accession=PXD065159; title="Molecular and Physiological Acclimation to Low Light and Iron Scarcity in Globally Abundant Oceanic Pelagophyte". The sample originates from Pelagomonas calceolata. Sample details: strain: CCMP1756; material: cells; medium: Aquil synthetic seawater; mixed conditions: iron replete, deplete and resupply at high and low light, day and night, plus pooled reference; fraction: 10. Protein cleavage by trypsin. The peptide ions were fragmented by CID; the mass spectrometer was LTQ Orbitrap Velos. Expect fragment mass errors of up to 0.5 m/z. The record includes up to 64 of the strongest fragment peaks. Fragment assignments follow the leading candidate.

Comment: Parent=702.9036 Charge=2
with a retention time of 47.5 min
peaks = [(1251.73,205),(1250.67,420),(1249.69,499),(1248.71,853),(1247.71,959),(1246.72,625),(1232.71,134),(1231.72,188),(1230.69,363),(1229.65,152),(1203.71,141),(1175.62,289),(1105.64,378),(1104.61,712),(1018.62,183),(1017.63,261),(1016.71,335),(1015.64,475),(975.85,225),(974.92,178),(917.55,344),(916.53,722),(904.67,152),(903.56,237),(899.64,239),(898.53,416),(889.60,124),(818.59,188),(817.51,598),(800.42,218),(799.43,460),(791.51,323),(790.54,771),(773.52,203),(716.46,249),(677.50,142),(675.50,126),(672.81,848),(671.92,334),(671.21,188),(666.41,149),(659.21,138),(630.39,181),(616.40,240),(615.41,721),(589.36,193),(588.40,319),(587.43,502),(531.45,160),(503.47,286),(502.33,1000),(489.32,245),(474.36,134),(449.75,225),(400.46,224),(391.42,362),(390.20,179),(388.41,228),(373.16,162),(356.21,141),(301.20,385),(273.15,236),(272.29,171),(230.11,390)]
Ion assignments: 390.20 y3 +TNR, 489.32 y4 +V, 588.40 y5 +V, 790.54 y7 +TT, 903.56 y8 +I, 1017.63 y9 +N, 1104.61 y10 +S, 301.20 b1 +(tmt)-A, 388.41 b2 +S, 502.33 b3 +N, 615.41 b4 +I, 716.46 b5 +T, 817.51 b6 +T, 916.53 b7 +V, 1015.64 b8 +V, 1230.69 b10 +TN, 373.16 y3-NH3, 898.53 b7-H2O, 273.15 a1, 474.36 a3, 587.43 a4, 503.47 b3 13C, 616.40 b4 13C, 791.51 y7 13C, 818.59 b6 13C, 899.64 b7-H2O 13C, 904.67 y8 13C, 917.55 b7 13C, 1016.71 b8 13C, 1018.62 y9 13C, 1105.64 y10 13C, 1231.72 b10 13C
Best candidate: (tmt)-ASNITTVVTNR
P(correct): 0.99
Alternatives: nothing close
Mods: a TMT 6/10/11-plex tag on the N-terminus | Error: -0.6 ppm | Explained intensity: 55% | Bond coverage: 9 of 10 | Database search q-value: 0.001 | Neutral mass: 1403.793 Da